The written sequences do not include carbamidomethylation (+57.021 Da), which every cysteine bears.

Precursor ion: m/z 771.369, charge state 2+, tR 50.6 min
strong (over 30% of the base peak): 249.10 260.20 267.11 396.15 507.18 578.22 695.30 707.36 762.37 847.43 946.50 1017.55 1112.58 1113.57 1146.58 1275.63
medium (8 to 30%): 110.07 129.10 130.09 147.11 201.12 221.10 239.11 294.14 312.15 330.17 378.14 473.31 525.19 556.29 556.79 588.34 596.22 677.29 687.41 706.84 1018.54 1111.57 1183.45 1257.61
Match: EHEEAVCVDNVLK
Estimated probability: 99%
Not ruled out: -
Mods: only the fixed ones | Share of listed intensity explained: 75% | Cleavages seen: 12 of 12 | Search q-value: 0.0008 | From protein: S-methyl-5'-thioadenosine phosphorylase (mtap, Q7ZV22) | Location: 223-235 | Taxon: Danio rerio | Observed mass: 1540.723 Da | Order taken from the database: none
Annotated peaks: {"110.07": "H immonium", "129.10": "y1-H2O", "130.09": "y1-NH3", "147.11": "y1", "239.11": "a2", "249.10": "b2-H2O", "260.20": "y2", "267.11": "b2", "378.14": "b3-H2O", "396.15": "b3", "473.31": "y4", "507.18": "b4-H2O", "525.19": "b4", "578.22": "b5-H2O", "588.34": "y5", "596.22": "b5", "677.29": "b6-H2O", "687.41": "y6", "695.30": "b6", "706.84": "y12²⁺", "762.37": "parent-H2O²⁺", "847.43": "y7", "946.50": "y8", "1017.55": "y9", "1146.58": "y10", "1183.45": "b10", "1257.61": "y11-H2O", "1275.63": "y11"}

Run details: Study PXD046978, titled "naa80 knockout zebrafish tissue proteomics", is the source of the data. Organism of origin: Danio rerio. The sample: material: gut; genotype: wild type. Cleaved with trypsin. Run on Orbitrap Exploris 480, fragmented with HCD.